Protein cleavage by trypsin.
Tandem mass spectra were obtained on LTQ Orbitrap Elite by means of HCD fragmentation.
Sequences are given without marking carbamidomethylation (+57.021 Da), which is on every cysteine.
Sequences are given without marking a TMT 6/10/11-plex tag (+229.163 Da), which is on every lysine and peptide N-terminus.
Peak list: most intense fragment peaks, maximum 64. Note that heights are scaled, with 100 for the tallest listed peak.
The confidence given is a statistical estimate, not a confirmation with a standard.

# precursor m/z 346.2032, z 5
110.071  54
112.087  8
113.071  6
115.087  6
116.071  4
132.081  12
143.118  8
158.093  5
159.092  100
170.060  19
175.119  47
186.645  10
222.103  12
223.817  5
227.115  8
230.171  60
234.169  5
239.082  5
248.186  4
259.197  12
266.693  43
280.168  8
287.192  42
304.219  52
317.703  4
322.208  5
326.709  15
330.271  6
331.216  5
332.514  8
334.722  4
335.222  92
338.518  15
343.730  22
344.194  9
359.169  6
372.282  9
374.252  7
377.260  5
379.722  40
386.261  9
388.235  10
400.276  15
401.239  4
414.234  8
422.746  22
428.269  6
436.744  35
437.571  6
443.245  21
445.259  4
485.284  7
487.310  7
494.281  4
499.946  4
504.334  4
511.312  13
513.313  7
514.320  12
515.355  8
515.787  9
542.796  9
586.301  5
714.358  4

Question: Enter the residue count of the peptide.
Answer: A total of 10 residues.

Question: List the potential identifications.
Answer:
1. GISRDNWHKR: 99%

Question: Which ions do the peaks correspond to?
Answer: imm H = 110.071 | imm R-NH3 = 112.087 | y1-NH3 = 158.093 | imm W = 159.092 | y1 = 175.119 | y3^3 = 223.817 | intact tag = 230.171 | a1 = 259.197 | y2^2 = 266.693 | b1 = 287.192 | b4^2 = 322.208 | y3-NH3^2 = 326.709 | y3^2 = 335.222 | internal-SRD = 359.169 | a2 = 372.282 | b5^2 = 379.722 | b2 = 400.276 | y7^3 = 414.234 | b6^2 = 436.744 | y8^3 = 443.245 | y5^2 = 485.284 | b3 = 487.310 | y2-NH3 = 515.355 | y6^2 = 542.796

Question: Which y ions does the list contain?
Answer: y1, y2, y3, y5, y6, y7 and y8.